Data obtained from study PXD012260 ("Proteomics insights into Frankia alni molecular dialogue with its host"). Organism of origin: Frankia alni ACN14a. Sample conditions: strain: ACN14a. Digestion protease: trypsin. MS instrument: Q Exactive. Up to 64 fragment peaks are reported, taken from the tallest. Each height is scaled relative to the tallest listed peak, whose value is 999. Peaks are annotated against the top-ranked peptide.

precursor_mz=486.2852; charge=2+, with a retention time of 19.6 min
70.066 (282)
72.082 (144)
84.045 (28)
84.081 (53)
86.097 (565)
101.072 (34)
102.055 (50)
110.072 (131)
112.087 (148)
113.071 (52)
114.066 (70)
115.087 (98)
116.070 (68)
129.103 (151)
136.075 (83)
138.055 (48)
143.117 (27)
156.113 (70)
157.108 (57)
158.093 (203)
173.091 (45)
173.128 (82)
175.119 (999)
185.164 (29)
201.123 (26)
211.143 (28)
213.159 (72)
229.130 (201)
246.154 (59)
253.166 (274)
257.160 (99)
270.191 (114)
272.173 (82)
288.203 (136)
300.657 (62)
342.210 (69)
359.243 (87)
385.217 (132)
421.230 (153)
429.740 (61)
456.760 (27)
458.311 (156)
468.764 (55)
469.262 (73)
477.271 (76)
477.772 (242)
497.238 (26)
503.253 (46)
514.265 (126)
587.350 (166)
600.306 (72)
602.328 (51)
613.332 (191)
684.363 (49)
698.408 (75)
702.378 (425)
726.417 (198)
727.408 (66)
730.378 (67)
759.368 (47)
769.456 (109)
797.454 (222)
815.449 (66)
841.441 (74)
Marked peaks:
y1	175.119
L/I immonium	86.097
y6	702.378
b2-NH3	253.166
precursor-NH3++	477.772
b7	797.454
y1-NH3	158.093
y2-NH3	229.130
b6	726.417
b5	613.332
y5	587.350
y4	458.311
y7-NH3++	421.230
R-NH3 immonium	112.087
V immonium	72.082
b3	385.217
b4	514.265
b2	270.191
a7	769.456
y3	359.243
precursor-H2O++	477.271
y7-NH3	841.441
VL internal	213.159
y3-NH3	342.210
y7++	429.740
y2	246.154
y1-H2O	157.108
E immonium	102.055
y6-H2O	684.363
VL-CO internal	185.164
E-H2O immonium	84.045
b4-NH3	497.238
Top candidate: LRDEVLAR (confidence 99%)
Precursor error: -0.1 ppm
Intensity explained: 70%
Backbone bonds with an ion: 7 of 7
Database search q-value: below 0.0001
From protein: Phosphohexose mutases (manB, Q0RR89)
Position in protein: 438-445